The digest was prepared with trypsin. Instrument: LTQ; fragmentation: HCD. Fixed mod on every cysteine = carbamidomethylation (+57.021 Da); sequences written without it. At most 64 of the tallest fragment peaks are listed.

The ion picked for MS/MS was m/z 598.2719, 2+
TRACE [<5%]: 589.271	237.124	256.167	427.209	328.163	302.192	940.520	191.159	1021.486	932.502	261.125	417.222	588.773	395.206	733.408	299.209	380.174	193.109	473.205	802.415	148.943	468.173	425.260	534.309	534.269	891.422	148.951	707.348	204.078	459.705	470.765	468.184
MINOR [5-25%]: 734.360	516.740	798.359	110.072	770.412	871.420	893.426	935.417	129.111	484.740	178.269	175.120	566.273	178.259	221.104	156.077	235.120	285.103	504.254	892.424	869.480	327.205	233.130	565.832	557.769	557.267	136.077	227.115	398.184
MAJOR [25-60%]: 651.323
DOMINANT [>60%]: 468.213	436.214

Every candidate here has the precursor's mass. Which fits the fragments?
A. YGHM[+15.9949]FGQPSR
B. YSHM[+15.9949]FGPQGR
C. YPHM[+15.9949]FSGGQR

Answer: C, YPHM[+15.9949]FSGGQR.

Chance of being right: 99%
Fragment matches:
Imm-H	110.07
Imm-Y	136.08
y1	175.12
a2	233.13
internal-PH	235.12
b2	261.13
internal-HM[+15.9949]	285.10
b3-H2O	380.17
b3	398.18
y4	417.22
y8-CH4SO²⁺	436.21
y8²⁺	468.21
y9-CH4SO²⁺	484.74
y5	504.25
y9²⁺	516.74
parent-CH4SO²⁺	566.27
parent-H2O²⁺	589.27
y6	651.32
y7-CH4SO	734.36
y7	798.36
y8-CH4SO	871.42
y8	935.42